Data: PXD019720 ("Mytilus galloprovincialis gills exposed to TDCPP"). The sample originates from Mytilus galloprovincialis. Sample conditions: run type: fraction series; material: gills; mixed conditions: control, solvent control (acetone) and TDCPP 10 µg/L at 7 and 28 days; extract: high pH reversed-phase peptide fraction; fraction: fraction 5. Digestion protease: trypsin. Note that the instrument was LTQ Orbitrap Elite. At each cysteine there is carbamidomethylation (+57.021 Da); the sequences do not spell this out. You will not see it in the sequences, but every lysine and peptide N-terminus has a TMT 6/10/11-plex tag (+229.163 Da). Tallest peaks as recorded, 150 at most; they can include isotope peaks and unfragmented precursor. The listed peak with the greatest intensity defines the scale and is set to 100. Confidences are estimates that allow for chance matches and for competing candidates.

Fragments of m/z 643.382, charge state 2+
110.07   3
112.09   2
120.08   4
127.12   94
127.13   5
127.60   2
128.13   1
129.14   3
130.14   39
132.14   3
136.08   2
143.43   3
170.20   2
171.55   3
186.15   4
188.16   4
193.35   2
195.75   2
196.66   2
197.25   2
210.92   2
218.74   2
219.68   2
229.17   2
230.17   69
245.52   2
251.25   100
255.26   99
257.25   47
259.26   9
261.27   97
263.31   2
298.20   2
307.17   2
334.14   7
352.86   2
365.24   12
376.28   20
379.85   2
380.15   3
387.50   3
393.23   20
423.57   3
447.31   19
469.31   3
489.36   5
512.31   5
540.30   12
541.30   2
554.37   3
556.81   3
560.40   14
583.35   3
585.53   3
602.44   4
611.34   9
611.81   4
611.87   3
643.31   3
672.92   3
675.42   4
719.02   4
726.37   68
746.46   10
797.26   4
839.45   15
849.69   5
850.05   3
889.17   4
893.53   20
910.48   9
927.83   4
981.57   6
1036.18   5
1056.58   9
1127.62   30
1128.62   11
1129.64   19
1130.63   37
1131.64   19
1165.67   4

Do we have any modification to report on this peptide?
No.

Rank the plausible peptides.
  YFADIAK [0.99]

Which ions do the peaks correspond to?
120.08 imm F
127.12 reporter ion
127.13 reporter ion
128.13 reporter ion
129.14 reporter ion
130.14 reporter ion
136.08 imm Y
230.17 cleaved tag
334.14 int(FAD)
365.24 a1
376.28 y1
393.23 b1
447.31 y2
512.31 a2
540.30 b2
541.30 b2 isotope
560.40 y3
583.35 a3
611.34 b3
675.42 y4
726.37 b4
746.46 y5
839.45 b5
893.53 y6
910.48 b6

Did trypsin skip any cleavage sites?
The peptide contains none.